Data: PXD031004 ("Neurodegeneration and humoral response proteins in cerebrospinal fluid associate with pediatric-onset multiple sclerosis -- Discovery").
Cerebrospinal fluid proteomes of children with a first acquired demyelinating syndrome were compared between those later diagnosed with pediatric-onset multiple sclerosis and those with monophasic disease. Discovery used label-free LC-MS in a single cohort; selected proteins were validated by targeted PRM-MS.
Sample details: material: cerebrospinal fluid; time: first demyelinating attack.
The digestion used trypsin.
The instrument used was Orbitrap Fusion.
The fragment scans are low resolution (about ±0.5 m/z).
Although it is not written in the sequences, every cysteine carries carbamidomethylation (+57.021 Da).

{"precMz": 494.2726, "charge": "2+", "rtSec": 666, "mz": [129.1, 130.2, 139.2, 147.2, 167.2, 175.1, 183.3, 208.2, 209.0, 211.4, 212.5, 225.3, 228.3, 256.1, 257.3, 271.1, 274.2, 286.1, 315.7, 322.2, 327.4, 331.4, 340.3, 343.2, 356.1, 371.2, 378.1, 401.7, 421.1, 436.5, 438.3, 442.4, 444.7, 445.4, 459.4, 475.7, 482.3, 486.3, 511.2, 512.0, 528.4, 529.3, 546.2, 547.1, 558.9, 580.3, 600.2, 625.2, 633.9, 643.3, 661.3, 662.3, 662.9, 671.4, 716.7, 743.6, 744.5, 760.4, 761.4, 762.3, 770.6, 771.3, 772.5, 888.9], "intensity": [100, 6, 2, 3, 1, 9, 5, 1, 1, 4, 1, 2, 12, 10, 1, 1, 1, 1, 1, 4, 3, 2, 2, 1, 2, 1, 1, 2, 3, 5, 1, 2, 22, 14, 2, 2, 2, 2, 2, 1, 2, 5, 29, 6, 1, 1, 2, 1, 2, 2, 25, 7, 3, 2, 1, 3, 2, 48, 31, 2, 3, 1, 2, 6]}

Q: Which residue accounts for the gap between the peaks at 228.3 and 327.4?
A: The difference is 99.1, which corresponds to valine (V), residue mass 99.1.

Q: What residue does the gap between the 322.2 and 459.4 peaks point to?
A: Gap 137.2: histidine (H), residue mass 137.1.

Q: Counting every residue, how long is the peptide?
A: 8 residues.

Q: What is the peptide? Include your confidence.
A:
1) VKVDSHFR (prob. 0.99)

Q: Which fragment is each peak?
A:
  760.4 y6
  546.2 y4
  661.3 y5
  444.7 y7 2+
  228.3 b2
  175.1 y1
  662.3 y5 iso1
  547.1 y4 iso1
  322.2 y2
  327.4 b3
  459.4 y3
  511.2 b5-H2O

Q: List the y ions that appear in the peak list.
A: y1, y2, y3, y4, y5, y6 and y7.

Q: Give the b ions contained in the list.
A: b2 and b3.

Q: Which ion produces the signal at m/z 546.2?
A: For m/z 546.2, the assignment is y4: the last 4 residues (SHFR), charge 1+.

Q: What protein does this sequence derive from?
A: Pregnancy zone protein (PZP, P20742), residues 349 to 356; number of other genes with the same peptide: 1.